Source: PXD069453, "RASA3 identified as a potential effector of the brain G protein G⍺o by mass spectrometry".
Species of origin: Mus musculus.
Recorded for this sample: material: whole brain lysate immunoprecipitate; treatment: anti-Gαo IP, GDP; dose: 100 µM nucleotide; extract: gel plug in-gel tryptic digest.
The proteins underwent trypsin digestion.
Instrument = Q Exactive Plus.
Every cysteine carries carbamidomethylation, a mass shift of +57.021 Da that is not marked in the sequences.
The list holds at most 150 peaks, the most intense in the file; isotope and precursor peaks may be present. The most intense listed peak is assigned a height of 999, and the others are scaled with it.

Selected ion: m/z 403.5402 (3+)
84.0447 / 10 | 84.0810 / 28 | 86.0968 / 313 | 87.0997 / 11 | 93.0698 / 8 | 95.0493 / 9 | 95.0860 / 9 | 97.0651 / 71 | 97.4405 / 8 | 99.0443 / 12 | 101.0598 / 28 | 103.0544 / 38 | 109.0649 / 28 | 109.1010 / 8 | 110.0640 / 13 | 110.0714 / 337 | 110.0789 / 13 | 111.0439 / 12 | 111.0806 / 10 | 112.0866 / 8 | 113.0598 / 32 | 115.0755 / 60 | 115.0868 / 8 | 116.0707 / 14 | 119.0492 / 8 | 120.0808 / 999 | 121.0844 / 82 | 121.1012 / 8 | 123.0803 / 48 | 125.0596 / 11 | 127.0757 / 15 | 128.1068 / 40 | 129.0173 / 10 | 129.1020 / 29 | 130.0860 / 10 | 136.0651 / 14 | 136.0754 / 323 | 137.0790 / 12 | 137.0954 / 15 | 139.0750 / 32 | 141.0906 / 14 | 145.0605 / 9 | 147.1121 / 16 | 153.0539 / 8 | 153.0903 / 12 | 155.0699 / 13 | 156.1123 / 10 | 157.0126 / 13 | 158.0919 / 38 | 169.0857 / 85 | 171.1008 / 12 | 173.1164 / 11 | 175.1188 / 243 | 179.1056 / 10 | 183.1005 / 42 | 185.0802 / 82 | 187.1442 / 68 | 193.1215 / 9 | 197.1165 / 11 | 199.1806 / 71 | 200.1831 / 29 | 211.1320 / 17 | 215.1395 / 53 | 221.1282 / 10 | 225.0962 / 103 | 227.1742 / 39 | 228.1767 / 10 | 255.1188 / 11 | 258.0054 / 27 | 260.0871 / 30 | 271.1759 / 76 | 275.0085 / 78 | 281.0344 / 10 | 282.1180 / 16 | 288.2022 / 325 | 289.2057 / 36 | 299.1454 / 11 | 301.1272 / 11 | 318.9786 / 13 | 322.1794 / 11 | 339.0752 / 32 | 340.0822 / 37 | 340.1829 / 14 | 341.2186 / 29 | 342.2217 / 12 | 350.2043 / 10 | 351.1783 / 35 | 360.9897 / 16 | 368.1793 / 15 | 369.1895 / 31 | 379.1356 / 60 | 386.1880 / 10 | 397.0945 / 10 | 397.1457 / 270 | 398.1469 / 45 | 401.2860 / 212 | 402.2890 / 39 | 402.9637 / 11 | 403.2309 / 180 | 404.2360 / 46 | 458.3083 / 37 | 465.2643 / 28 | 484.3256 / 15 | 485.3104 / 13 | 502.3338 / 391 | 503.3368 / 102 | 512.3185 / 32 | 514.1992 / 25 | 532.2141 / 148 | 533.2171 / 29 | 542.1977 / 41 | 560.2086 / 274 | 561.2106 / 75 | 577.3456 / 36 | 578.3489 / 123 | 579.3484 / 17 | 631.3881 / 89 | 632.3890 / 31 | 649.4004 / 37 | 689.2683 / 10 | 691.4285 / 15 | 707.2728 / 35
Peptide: HSGDYFTLLR (99%)
PTMs: none; Formula: C55H81N15O16; Calculated mass: 1207.5986 Da; Share of listed intensity explained: 71%; Cleavages seen: 8 of 9; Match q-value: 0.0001; Taxon: Mus musculus; Observed mass: 1207.599 Da; Residues the ladder does not order: H1-S2
Identified fragments:
mz,ion
86.0968,L/I immonium
87.0997,L/I immonium+i
110.0714,H immonium
112.0866,R-NH3 immonium
120.0808,F immonium
121.0844,F immonium+i
136.0754,Y immonium
137.0790,Y immonium+i
145.0605,int(SG)
158.0919,y1-NH3
175.1188,y1
187.1442,int(TL-CO)
199.1806,int(LL-CO)
215.1395,int(TL)
225.0962,b2
227.1742,int(LL)
228.1767,int(LL)+i
260.0871,int(SGD)
271.1759,y2-NH3
282.1180,b3
288.2022,y2
289.2057,y2+i
379.1356,b4-H2O
397.1457,b4
398.1469,b4+i
401.2860,y3
402.2890,y3+i
484.3256,y4-H2O
485.3104,y4-NH3
502.3338,y4
503.3368,y4+i
532.2141,a5
533.2171,a5+i
542.1977,b5-H2O
560.2086,b5
561.2106,b5+i
631.3881,y5-H2O
632.3890,y5-H2O+i
649.4004,y5
689.2683,b6-H2O
707.2728,b6